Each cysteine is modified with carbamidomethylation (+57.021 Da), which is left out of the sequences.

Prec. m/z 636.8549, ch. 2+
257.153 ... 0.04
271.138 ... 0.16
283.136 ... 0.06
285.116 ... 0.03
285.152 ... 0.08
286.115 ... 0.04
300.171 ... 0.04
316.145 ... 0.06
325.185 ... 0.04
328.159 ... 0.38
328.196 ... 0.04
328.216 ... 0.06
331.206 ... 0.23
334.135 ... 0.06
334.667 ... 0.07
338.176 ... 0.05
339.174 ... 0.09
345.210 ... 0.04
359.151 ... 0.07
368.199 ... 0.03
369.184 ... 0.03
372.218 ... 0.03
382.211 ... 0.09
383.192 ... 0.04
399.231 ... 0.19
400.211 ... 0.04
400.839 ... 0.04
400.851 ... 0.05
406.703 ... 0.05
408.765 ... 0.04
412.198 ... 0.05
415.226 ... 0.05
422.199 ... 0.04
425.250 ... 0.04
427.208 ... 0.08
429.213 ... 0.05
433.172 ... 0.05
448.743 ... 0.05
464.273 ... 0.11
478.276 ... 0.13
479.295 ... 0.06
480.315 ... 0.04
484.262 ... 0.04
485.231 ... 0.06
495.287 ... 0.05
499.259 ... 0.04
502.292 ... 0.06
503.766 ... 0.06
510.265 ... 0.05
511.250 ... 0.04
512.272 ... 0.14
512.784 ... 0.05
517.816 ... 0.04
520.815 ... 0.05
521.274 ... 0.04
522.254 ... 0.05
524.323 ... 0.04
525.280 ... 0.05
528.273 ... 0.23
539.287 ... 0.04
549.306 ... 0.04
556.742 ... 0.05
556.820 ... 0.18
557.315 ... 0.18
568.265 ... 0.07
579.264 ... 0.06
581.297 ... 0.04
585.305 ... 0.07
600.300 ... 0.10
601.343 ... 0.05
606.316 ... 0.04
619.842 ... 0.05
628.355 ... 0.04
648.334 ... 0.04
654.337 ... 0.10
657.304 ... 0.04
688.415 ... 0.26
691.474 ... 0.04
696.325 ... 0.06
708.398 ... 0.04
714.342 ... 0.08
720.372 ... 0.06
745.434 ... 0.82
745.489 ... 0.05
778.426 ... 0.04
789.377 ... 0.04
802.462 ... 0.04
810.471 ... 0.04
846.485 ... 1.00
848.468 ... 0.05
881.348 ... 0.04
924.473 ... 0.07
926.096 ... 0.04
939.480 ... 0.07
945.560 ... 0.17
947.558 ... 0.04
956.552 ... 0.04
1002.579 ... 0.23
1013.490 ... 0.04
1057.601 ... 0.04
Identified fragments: y3 +VGR = 331.206, y4 +F = 478.276, y6 +PL = 688.415, y7 +G = 745.434, y8 +T = 846.485, y9 +V = 945.560, y10 +G = 1002.579, y12(2+) +AQ = 601.343, b3 +AAQ = 271.138, b4 +G = 328.159, b6 +VT = 528.273, b7 +G = 585.305, y8-NH3(2+) = 415.226, y9-H2O(2+) = 464.273, y11-H2O(2+) = 556.820, y11-NH3(2+) = 557.315, b6-H2O = 510.265, b6-NH3 = 511.250, b7-NH3 = 568.265, p-NH3(2+) = 628.355
Top hit: AAQGVTGPLFVGR
ID confidence: 0.99
Lower-ranked matches: nothing close
Mass error: -2.6 ppm; Explained intensity: 51%; Cleavages seen: 8 of 12; Protein: Phosphoglucomutase (CCNA_00083, A0A0H3C2P3); Protein's organism: Caulobacter vibrioides; Measured neutral mass: 1271.695 Da; Residues whose order the peaks leave open: A2-Q3, P8-L9, V11-R13

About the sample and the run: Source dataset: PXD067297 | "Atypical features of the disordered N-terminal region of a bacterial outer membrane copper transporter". The origin of the sample is Caulobacter vibrioides NA1000. The sample: strain: NA1000; medium: PYE. The protein sample was treated with trypsin for digestion. Data were collected on timsTOF Pro.